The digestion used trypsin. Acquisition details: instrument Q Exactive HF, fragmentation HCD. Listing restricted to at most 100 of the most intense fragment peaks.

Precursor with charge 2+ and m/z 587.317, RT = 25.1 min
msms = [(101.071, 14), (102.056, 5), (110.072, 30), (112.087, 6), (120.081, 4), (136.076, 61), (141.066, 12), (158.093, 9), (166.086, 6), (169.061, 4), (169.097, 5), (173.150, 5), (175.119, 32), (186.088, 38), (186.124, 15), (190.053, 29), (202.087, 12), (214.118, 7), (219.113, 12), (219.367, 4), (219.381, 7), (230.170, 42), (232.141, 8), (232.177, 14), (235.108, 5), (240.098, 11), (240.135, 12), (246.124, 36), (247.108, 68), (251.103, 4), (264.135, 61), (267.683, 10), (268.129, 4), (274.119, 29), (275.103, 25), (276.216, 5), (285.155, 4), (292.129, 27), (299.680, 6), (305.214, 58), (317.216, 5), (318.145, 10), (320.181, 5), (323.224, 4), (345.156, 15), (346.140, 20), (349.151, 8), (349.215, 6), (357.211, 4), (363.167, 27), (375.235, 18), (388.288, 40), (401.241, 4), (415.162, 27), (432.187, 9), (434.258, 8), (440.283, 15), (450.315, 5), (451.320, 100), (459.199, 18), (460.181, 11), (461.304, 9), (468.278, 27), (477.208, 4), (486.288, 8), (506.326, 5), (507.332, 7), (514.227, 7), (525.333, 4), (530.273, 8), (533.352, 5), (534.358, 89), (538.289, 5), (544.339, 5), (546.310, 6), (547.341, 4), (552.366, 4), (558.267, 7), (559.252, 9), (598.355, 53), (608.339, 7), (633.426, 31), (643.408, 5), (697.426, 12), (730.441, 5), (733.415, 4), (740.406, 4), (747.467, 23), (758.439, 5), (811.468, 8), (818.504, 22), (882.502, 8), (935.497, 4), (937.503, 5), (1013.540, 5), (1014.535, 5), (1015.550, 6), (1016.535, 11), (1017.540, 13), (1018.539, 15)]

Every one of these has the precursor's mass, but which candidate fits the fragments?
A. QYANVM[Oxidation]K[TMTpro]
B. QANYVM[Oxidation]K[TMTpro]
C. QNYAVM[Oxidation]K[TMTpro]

A (QYANVM[Oxidation]K[TMTpro]).

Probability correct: 99%
Fragment matches: {"y1": 451.32, "y2": 598.36, "y3": 697.43, "y4": 811.47, "y5": 882.50, "b2": 292.13, "b3": 363.17, "b4": 477.21, "y2-CH4SO": 534.36, "y3-CH4SO": 633.43, "y4-CH4SO": 747.47, "y5-CH4SO": 818.50, "b2-H2O": 274.12, "b2-NH3": 275.10, "b3-H2O": 345.16, "b3-NH3": 346.14, "b4-H2O": 459.20, "b4-NH3": 460.18, "b5-H2O": 558.27, "b5-NH3": 559.25, "a1": 101.07, "a2": 264.14, "int ANV": 285.16, "int YAN": 349.15, "Y immonium": 136.08, "tag ion": 305.21}